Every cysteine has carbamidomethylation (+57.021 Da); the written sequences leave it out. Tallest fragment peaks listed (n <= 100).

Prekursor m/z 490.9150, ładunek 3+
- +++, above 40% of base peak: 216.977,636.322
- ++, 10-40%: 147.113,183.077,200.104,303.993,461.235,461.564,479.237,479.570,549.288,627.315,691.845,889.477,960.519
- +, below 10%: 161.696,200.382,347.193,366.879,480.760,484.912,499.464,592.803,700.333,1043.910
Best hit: AQSSHASLRADAEK
Match probability: 99%
Modifications: none
Formula: C59H99N21O23
Theoretical neutral mass: 1469.7223 Da
Error: +0.6 ppm
Explained intensity: 62%
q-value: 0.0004
From protein: Ribosome binding protein 1 (RRBP1, F1MDC1)
Location: 1046-1059
Measured neutral mass: 1469.723 Da
Fragment matches: y1 at 147.113 | y3 at 347.193 | y8 at 889.477 | y9 at 960.519 | y9^2+ at 480.760 | y10^2+ at 549.288 | y11^2+ at 592.803 | y12^2+ at 636.322 | b2 at 200.104 | y12-H2O^2+ at 627.315 | y13-NH3^2+ at 691.845 | b2-NH3 at 183.077 | b9-NH3^2+ at 461.235 | parent-H2O^3+ at 484.912

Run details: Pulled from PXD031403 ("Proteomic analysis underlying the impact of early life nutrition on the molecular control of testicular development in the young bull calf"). Sample source (organism): Bos taurus. The sample: material: testes parenchyma. Proteins were subjected to digestion with trypsin. Data were collected with HCD fragmentation on Q Exactive.